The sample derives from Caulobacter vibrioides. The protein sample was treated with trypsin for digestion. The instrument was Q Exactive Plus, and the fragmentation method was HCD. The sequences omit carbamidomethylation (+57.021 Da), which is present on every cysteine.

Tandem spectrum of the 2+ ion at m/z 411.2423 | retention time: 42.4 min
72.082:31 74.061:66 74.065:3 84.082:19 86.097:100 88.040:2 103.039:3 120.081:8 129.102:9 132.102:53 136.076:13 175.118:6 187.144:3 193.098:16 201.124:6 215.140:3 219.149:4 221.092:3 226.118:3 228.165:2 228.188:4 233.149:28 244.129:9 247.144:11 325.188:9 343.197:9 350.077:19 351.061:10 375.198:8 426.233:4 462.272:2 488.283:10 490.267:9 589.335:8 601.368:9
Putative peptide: DKVFVTL
Estimated probability: 98%
Mods: none
Formula: C39H64N8O11
Mass error: +0.7 ppm
Intensity explained: 76%
Protein: beta-glucosidase (CCNA_03149, A0A0H3CBJ4)
Location: 256-262
Organism: Caulobacter vibrioides
Measured neutral mass: 820.470 Da
Termini: one end was not made by the enzyme
Stretches of unproven order: D1-K2
Ions assigned: {"y1": 132.102, "y2": 233.149, "b2": 244.129, "b3": 343.197, "b4": 490.267, "b5": 589.335, "y2-H2O": 215.140, "b2-H2O": 226.118, "b3-H2O": 325.188, "a1": 88.040, "a4": 462.272, "internal VT": 201.124, "internal VF-CO": 219.149, "internal VF": 247.144, "imm(V)": 72.082, "imm(T)": 74.061, "imm(K-NH3)": 84.082, "imm(L/I)": 86.097, "imm(F)": 120.081}